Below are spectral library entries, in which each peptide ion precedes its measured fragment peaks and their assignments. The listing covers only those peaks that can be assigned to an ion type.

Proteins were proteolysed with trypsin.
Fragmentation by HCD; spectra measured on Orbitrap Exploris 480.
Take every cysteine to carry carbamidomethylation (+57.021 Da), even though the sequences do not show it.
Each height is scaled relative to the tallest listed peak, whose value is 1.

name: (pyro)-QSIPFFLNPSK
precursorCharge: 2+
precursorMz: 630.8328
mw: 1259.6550
msms:
  - {mz: 101.071, intensity: 0.14, label: "immonium Q"}
  - {mz: 120.081, intensity: 0.53, label: "immonium F"}
  - {mz: 129.102, intensity: 0.19, label: "y1-H2O"}
  - {mz: 147.113, intensity: 0.26, label: "y1"}
  - {mz: 201.123, intensity: 0.17, label: "int. SI"}
  - {mz: 217.133, intensity: 1.00, label: "int. PF-CO"}
  - {mz: 245.128, intensity: 0.57, label: "int. PF"}
  - {mz: 331.196, intensity: 0.67, label: "y3"}
  - {mz: 392.195, intensity: 0.13, label: "int. PFF"}
  - {mz: 409.211, intensity: 0.20, label: "b4"}
  - {mz: 445.241, intensity: 0.40, label: "y4"}
  - {mz: 475.260, intensity: 0.73, label: "y8²⁺"}
  - {mz: 558.325, intensity: 0.29, label: "y5"}
  - {mz: 619.325, intensity: 0.24, label: "int. PFFLN"}
  - {mz: 705.394, intensity: 0.96, label: "y6"}
  - {mz: 852.459, intensity: 0.63, label: "y7"}
  - {mz: 949.510, intensity: 0.61, label: "y8"}
ID confidence: 99%